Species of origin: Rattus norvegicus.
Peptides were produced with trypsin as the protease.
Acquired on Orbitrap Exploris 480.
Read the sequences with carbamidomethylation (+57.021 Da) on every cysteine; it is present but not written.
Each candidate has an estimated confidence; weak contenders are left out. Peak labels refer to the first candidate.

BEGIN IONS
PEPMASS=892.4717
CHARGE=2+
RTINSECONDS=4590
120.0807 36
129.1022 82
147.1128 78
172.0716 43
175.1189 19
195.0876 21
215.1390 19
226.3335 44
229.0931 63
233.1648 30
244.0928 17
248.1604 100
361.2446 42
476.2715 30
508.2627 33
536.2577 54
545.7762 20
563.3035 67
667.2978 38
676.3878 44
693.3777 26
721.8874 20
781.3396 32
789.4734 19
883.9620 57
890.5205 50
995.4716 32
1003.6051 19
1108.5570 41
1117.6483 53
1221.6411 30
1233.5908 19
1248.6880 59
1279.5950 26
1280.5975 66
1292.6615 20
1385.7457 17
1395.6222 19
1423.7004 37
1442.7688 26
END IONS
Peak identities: 147.1128 y1 +K, 248.1604 y2 +T, 361.2446 y3 +L, 476.2715 y4 +D, 563.3035 y5 +S, 676.3878 y6 +L, 789.4734 y7 +L, 890.5205 y8 +T, 1003.6051 y9 +I, 1117.6483 y10 +N, 1248.6880 y11 +M, 1385.7457 y12 +H, 693.3777 y12++, 1442.7688 y13 +G, 721.8874 y13++, 172.0716 b2 +NG, 229.0931 b3 +G, 536.2577 b6 +LGH, 667.2978 b7 +M, 781.3396 b8 +N, 995.4716 b10 +IT, 1108.5570 b11 +L, 1221.6411 b12 +L, 1423.7004 b14 +SD, 129.1022 y1-H2O, 545.7762 b11-H2O++, 508.2627 a6, 883.9620 p-NH3++, 195.0876 int(GH), 215.1390 int(IT)
Best candidate: NGGLGHMNITLLSDLTK
P(correct): 99%
Chemical formula: C76H130N22O25S
Calculated monoisotopic mass: 1782.9298 Da
Share of listed intensity explained: 81%
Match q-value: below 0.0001